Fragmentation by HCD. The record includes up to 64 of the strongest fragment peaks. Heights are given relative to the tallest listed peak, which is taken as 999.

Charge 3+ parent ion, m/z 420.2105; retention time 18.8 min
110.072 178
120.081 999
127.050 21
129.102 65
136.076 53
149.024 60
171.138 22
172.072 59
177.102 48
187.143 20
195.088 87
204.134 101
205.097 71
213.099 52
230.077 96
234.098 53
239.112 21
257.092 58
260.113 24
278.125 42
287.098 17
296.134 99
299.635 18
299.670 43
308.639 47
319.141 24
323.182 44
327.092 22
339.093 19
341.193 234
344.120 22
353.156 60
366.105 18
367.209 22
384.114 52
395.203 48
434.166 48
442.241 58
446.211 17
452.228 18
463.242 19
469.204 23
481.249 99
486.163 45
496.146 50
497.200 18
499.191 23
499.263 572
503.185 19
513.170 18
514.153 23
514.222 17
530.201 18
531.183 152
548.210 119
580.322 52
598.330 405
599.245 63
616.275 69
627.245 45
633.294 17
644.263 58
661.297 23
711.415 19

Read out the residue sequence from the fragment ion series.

Precursor m/z 420.2105, charge 3+, neutral mass 1257.610 Da.

The y ions, taken from the C-terminus, build up from water plus a proton (19.018):
y2 204.134: +185.116 = perhaps G + K (order unknown)
y3 341.193: +137.059 = H
y4 442.241: +101.048 = T
y5 499.263: +57.022 = G
y6 598.330: +99.067 = V
y7 711.415: +113.085 = L/I
Delta mass, final y ion to intact peptide (MH+): 547.20 = an unread stretch

b ladder, starting at 1.007 for a proton, read from the N-terminus:
b2 205.097: +204.090 = perhaps F + G (order unknown)
b3 319.141: +114.044 = N
b4 434.166: +115.025 = D
b5 548.210: +114.044 = N
b6 661.297: +113.087 = L/I

So far the sequence reads (204.090 Da)NDNLVGTH(185.116 Da), with masses in place of the unread parts. L stands for leucine or isoleucine, which have the same mass.

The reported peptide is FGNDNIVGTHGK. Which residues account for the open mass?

Gap 204.090 -> FG (204.090)
Gap 185.116 -> GK (185.116)
The peptide's calculated mass is 1257.610 Da.

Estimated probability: 99%
Explained peaks:
imm. H 110.07
imm. F 120.08
y1-H2O 129.10
int GN 172.07
a2 177.10
int HG 195.09
y2 204.13
b2 205.10
int ND 230.08
int TH 239.11
int GTH-H2O 278.13
int GND 287.10
int GTH 296.13
y6^2 299.67
b3 319.14
y3-H2O 323.18
y3 341.19
int NDN 344.12
int GTHG 353.16
int VGTH 395.20
b4 434.17
y4 442.24
y5-H2O 481.25
y5 499.26
b5-H2O 530.20
b5-NH3 531.18
b5 548.21
y6-H2O 580.32
y6 598.33
a6 633.29
b6-NH3 644.26
b6 661.30
y7 711.42